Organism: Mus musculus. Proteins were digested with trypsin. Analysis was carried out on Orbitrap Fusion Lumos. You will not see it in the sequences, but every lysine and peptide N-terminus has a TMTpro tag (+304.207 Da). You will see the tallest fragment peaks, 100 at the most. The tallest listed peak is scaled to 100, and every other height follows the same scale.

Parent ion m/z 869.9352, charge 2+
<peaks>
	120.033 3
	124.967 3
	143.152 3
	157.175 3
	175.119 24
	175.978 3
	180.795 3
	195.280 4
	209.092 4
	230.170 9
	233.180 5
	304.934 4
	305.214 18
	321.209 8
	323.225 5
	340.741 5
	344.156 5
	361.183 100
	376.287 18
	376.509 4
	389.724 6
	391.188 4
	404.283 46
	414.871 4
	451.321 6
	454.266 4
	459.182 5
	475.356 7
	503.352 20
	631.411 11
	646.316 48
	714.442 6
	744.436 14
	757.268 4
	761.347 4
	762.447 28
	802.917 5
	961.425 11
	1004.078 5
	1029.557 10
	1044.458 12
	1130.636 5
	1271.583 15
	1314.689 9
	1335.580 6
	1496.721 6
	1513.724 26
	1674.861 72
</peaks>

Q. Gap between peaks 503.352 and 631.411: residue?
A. A difference of 128.059 is observed; it matches glutamine (Q), residue mass 128.059.

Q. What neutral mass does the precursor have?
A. By the relation M = (m/z − 1.00728) × 2, M is 1737.856 Da.

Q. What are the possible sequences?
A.
1) VVQM(ox)AEDAVDGER [0.99]

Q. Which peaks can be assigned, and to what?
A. y1 = 175.12, y3 = 361.18, y6 = 646.32, y7 = 761.35, y9 = 961.43, y12 = 1335.58, b1 = 404.28, b2 = 503.35, b3 = 631.41, y3-NH3 = 344.16, y4-NH3 = 459.18, y10-CH4SO = 1044.46, y12-CH4SO = 1271.58, b4-CH4SO = 714.44, b7-CH4SO = 1029.56, b10-CH4SO = 1314.69, a1 = 376.29, a2 = 475.36, whole tag = 305.21

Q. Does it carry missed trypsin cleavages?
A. No.

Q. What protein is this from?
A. Complement C3 (C3, P01027), residues 987 to 999.

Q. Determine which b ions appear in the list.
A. b1, b2 and b3.